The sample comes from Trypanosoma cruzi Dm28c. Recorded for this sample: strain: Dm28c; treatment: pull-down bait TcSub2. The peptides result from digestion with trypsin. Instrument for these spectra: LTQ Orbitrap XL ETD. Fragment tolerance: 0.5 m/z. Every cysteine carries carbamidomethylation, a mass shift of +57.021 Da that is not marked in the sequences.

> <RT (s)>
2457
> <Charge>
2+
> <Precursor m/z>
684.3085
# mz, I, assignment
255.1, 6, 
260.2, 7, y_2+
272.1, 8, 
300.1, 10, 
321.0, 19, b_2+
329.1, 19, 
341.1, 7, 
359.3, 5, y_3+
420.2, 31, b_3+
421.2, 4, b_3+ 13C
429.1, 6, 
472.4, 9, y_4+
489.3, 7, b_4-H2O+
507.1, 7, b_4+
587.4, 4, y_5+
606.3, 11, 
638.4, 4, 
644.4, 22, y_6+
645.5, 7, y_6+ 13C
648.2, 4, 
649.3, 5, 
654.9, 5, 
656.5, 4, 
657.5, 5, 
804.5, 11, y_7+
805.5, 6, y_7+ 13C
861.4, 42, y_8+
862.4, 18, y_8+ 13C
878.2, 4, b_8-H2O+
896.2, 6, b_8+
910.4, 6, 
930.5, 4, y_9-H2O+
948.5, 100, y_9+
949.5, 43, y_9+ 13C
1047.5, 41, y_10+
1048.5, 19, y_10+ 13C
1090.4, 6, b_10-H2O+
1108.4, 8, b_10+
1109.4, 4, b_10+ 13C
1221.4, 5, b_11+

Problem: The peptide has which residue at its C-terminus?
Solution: Lysine, i.e. K.

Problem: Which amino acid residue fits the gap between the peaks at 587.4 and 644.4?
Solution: Between the peaks lies a gap of 57.0, matching glycine (G), for which the residue mass is 57.0.

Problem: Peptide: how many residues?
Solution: The peptide has 12 residues.

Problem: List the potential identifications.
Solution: CCVSGCGDLVIK - 99%

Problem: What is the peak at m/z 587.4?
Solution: That's y_5+ at m/z 587.4, in other words the last 5 residues (DLVIK), charge 1+.